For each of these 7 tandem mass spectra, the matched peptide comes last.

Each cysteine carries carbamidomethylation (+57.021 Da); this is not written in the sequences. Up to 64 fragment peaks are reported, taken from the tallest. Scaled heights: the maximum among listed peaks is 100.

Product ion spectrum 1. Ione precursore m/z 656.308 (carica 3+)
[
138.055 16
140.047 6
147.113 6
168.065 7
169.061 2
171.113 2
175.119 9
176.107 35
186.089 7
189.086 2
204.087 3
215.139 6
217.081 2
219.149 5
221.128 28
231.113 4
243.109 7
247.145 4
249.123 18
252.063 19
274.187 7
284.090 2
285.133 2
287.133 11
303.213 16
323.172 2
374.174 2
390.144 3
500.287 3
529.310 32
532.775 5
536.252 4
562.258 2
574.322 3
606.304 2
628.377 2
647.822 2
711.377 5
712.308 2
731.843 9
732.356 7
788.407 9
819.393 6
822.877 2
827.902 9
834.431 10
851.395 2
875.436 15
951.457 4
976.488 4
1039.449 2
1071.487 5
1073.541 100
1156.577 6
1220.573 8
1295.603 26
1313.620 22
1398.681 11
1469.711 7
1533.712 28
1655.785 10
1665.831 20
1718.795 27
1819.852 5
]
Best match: FTGQAGNAM(ox)PTSCVPEKR (confidence 0.99)
Cleavages seen: 14 of 17
From protein: UMOD/GP2/OIT3-like D8C domain-containing protein (NEMVEDRAFT_v1g239786, A7RPI5)
Protein positions: 83-100
Fragment matches: 175.119 [y1] | 186.089 [GQ internal] | 189.086 [TS internal] | 221.128 [a2] | 231.113 [b2-H2O] | 243.109 [AGN internal] | 249.123 [b2] | 287.133 [TGQ internal] | 303.213 [y2] | 390.144 [GNAM(ox) internal] | 529.310 [y4] | 562.258 [b6] | 628.377 [y5] | 731.843 [y13++] | 788.407 [y6] | 822.877 [y15-NH3++] | 851.395 [y16-NH3++] | 875.436 [y7] | 976.488 [y8] | 1073.541 [y9] | 1156.577 [y10-CH4SO] | 1220.573 [y10] | 1398.681 [y13-CH4SO] | 1469.711 [y14-CH4SO] | 1533.712 [y14] | 1718.795 [y16] | 1819.852 [y17]

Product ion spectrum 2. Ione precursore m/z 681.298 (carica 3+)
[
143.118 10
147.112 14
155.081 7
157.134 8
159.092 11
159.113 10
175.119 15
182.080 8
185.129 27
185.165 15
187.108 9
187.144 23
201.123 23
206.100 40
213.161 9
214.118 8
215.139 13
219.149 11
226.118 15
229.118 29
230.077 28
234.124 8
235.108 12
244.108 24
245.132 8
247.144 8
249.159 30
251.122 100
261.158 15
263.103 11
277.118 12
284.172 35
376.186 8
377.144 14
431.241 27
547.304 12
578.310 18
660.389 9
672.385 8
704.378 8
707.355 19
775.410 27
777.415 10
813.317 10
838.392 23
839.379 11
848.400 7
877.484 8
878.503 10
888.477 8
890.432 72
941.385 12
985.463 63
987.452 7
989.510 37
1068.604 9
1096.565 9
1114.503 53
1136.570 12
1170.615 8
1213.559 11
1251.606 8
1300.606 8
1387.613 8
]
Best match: MFDNFSSVEFMEFFHK (confidence 0.99)
Cleavages seen: 10 of 15
From protein: EF-hand domain-containing protein (NEMVEDRAFT_v1g201060, A7RRJ4)
Protein positions: 9-24
Fragment matches: 147.112 [y1] | 251.122 [a2] | 284.172 [y2] | 376.186 [VEF internal] | 377.144 [FDN internal] | 431.241 [y3] | 578.310 [y4] | 707.355 [y5] | 838.392 [y6] | 985.463 [y7] | 1114.503 [y8] | 1213.559 [y9] | 1300.606 [y10]

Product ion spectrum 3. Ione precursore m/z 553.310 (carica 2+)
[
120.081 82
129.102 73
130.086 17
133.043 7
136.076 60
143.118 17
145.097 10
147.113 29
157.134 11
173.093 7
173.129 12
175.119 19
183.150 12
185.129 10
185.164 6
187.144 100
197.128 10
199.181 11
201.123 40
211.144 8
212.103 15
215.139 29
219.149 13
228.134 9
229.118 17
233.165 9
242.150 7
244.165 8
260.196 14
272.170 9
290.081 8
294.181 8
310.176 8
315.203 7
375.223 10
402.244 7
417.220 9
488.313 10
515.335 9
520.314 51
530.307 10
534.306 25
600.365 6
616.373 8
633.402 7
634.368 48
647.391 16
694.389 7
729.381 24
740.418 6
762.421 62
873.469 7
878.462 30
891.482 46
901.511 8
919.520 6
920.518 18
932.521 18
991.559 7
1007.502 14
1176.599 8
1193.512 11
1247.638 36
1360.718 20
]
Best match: TLEEIPLYK (confidence 0.99)
Cleavages seen: 5 of 8
Fragment matches: 129.102 [y1-H2O] | 130.086 [y1-NH3] | 136.076 [Y immonium] | 147.113 [y1] | 187.144 [a2] | 197.128 [b2-H2O] | 215.139 [b2] | 310.176 [y2] | 520.314 [y4] | 616.373 [y5-NH3] | 633.402 [y5] | 873.469 [y7-H2O] | 891.482 [y7]

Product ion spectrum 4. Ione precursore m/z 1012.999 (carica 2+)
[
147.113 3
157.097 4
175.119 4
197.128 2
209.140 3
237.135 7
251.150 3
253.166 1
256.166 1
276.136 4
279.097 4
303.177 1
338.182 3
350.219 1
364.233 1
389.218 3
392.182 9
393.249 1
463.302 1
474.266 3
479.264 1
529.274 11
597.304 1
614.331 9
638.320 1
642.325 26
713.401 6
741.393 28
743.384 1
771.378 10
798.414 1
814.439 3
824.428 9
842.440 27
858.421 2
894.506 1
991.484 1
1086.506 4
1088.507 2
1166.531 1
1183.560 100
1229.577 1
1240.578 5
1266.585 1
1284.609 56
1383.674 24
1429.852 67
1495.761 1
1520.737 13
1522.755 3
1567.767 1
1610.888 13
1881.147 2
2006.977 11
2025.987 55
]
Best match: YDLLHVTPPMSPPECLR (confidence 0.99)
Cleavages seen: 10 of 16
Fragment matches: 175.119 [y1] | 209.140 [HV-CO internal] | 237.135 [HV internal] | 251.150 [LH internal] | 279.097 [b2] | 338.182 [HVT internal] | 350.219 [LHV internal] | 364.233 [LLH internal] | 392.182 [b3] | 463.302 [LLHV internal] | 479.264 [DLLH internal] | 614.331 [a5] | 642.325 [b5] | 713.401 [a6] | 741.393 [b6] | 771.378 [y6] | 824.428 [b7-H2O] | 842.440 [b7] | 858.421 [y7] | 1086.506 [y9] | 1166.531 [y10-NH3] | 1183.560 [y10] | 1266.585 [y11-H2O] | 1284.609 [y11] | 1383.674 [y12] | 1520.737 [y13]

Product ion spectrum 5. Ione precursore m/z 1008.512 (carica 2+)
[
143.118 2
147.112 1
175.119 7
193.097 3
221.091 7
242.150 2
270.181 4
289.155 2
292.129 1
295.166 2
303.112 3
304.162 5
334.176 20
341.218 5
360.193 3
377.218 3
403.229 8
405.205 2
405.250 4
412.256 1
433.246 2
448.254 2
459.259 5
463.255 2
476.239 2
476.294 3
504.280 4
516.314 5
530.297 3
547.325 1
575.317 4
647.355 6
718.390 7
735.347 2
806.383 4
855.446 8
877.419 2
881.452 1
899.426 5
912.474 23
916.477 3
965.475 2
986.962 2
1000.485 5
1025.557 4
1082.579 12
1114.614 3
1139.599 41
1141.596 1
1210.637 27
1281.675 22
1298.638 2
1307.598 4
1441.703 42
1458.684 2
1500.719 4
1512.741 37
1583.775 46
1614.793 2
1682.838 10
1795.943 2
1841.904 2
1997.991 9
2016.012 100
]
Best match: YGLVAACAAGGLGHAMIVER (confidence 0.99)
Cleavages seen: 18 of 19
From protein: Trifunctional enzyme subunit beta, mitochondrial (NEMVEDRAFT_v1g120584, A7SJI9)
Protein positions: 415-434
Fragment matches: 175.119 [y1] | 193.097 [a2] | 221.091 [b2] | 242.150 [VAA internal] | 270.181 [GLV internal] | 303.112 [AAC internal] | 304.162 [y2] | 334.176 [b3] | 341.218 [GLVA internal] | 403.229 [y3] | 405.250 [a4] | 433.246 [b4] | 504.280 [b5] | 516.314 [y4] | 547.325 [a6] | 575.317 [b6] | 647.355 [y5] | 718.390 [y6] | 735.347 [b7] | 806.383 [b8] | 855.446 [y7] | 877.419 [b9] | 912.474 [y8] | 1025.557 [y9] | 1082.579 [y10] | 1139.599 [y11] | 1210.637 [y12] | 1281.675 [y13] | 1298.638 [b14] | 1441.703 [y14] | 1500.719 [b16] | 1512.741 [y15] | 1583.775 [y16] | 1682.838 [y17] | 1795.943 [y18] | 1841.904 [b19] | 2016.012 [parent]

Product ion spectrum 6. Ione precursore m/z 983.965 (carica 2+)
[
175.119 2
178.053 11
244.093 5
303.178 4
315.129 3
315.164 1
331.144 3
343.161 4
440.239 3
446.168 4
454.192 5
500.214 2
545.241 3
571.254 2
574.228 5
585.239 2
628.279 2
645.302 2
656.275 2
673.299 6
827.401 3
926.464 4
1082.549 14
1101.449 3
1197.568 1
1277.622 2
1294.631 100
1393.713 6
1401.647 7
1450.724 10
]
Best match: MAQDAGVPDGVVNCIHGAR (confidence 0.99)
Cleavages seen: 12 of 18
From protein: methylmalonate-semialdehyde dehydrogenase (CoA acylating) (NEMVEDRAFT_v1g177644, A7RGP1)
Protein positions: 220-238
Fragment matches: 175.119 [y1] | 244.093 [QD internal] | 303.178 [y3] | 315.129 [AQD internal] | 331.144 [b3] | 343.161 [DAGV internal] | 440.239 [y4] | 446.168 [b4] | 574.228 [b6] | 645.302 [a7] | 656.275 [b7-NH3] | 673.299 [b7] | 827.401 [y7] | 926.464 [y8] | 1082.549 [y10] | 1197.568 [y11] | 1294.631 [y12] | 1393.713 [y13] | 1450.724 [y14]

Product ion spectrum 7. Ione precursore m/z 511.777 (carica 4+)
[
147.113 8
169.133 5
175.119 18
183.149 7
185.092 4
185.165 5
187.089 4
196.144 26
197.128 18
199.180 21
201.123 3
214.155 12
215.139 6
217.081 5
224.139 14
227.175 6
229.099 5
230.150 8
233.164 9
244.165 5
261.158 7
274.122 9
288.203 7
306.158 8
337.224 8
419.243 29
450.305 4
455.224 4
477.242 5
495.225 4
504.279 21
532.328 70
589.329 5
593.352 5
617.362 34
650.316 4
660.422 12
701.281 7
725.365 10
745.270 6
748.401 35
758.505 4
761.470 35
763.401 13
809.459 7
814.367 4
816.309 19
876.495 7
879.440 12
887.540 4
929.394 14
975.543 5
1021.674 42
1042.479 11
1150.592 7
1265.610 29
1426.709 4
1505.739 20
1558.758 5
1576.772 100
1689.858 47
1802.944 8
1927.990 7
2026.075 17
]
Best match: QIIIAGDRDADDTKLLMR (confidence 0.99)
Cleavages seen: 11 of 17
From protein: Spermatogenesis-associated protein 20-like TRX domain-containing protein (NEMVEDRAFT_v1g171824, A7SLB5)
Protein positions: 653-670
Fragment matches: 175.119 [y1] | 199.180 [II-CO internal] | 214.155 [a2] | 217.081 [DT internal] | 224.139 [b2-H2O] | 227.175 [II internal] | 230.150 [TK internal] | 306.158 [y2] | 337.224 [b3-H2O] | 419.243 [y3] | 450.305 [b4-H2O] | 532.328 [y4] | 660.422 [y5] | 761.470 [y6] | 876.495 [y7] | 1150.592 [b11-H2O] | 1265.610 [b12-H2O] | 1505.739 [y13] | 1558.758 [y14-H2O] | 1576.772 [y14] | 1689.858 [y15] | 1802.944 [y16]

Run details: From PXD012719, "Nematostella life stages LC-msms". Sample origin: Nematostella vectensis. The protease here was trypsin. Instrument for these spectra: Q Exactive. Fragment m/z values are singly charged equivalents where a charge could be assigned, and as recorded otherwise.